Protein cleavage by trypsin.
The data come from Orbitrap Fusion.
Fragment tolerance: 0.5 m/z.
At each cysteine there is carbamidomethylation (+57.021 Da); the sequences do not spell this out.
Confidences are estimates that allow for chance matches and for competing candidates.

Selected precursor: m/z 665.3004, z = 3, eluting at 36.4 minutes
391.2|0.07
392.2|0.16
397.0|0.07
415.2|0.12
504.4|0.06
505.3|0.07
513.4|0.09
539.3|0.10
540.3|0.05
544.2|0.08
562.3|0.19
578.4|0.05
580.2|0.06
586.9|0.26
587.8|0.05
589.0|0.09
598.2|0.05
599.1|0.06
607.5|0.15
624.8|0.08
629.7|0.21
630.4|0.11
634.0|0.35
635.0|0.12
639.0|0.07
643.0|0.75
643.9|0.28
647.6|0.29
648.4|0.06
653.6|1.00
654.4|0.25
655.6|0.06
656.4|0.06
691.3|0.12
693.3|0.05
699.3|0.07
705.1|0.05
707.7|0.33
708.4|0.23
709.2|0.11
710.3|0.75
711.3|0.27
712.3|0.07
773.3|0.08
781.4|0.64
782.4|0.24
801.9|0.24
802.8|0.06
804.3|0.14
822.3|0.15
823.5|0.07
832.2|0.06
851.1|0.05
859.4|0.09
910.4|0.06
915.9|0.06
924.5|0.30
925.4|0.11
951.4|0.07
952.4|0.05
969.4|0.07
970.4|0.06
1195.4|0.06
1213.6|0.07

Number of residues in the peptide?
It has 17 residues.

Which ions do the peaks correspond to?
y3+ (392.2); y4+ (539.3); y5+ (653.6); y6+ (710.3); y7+ (781.4); y7++ (391.2); y8+ (910.4); y9++ (513.4); y10++ (586.9); y12++ (707.7); b5+ (580.2); b7+ (822.3); b8+ (969.4); b10+ (1213.6); b10++ (607.5); b11++ (643.0); b14++ (801.9); b4-H2O+ (415.2); b5-H2O+ (562.3); b6-H2O+ (691.3); b7-H2O+ (804.3); b11-H2O++ (634.0); y4+ isotope (540.3); y5+ isotope (654.4); y6+ isotope (711.3); y7+ isotope (782.4); b7+ isotope (823.5)

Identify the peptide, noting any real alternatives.
1) ETTTFELFDEAGNFNMK (confidence 99%)

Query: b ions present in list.
b5, b7, b8, b10, b11 and b14.

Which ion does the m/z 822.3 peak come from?
The peak at m/z 822.3 is b7+: the first 7 residues (ETTTFEL), charge 1+.

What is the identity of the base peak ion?
m/z 653.6 is labelled y5+, which refers to the last 5 residues (NFNMK), charge 1+.